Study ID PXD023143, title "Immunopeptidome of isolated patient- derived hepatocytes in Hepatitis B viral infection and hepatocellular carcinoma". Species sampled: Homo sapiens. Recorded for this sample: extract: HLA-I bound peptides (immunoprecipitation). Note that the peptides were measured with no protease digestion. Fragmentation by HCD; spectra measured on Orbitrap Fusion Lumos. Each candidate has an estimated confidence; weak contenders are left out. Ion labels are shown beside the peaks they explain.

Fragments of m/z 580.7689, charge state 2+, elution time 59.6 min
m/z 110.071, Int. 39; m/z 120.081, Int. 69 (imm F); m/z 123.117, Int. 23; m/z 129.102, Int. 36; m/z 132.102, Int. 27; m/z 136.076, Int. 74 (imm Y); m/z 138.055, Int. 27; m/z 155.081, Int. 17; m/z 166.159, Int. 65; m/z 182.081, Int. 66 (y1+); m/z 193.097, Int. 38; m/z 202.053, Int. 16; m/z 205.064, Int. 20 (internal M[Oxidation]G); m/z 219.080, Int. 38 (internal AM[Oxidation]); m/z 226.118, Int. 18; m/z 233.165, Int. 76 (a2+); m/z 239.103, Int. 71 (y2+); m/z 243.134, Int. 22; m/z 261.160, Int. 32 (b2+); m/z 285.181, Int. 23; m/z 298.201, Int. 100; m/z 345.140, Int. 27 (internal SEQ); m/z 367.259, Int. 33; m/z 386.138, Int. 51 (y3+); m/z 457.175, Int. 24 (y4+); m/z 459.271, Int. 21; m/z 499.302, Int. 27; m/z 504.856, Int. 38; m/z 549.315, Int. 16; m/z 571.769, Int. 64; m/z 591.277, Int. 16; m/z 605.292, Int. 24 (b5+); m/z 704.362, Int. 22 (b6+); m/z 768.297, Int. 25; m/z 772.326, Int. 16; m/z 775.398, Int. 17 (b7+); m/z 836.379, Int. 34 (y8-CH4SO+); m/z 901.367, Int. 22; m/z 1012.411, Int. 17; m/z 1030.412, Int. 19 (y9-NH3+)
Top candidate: IFSEQVAM[Oxidation]GY
How sure: firm, 99%
Could also be: none close
PTMs: oxidation on M8
Mass error: +1.1 ppm
Intensity explained: 47%
Backbone bonds with an ion: 6 of 9
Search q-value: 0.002
Taxon: Homo sapiens
Neutral mass: 1159.523 Da
Residues whose order the peaks leave open: I1-F2, S3-Q5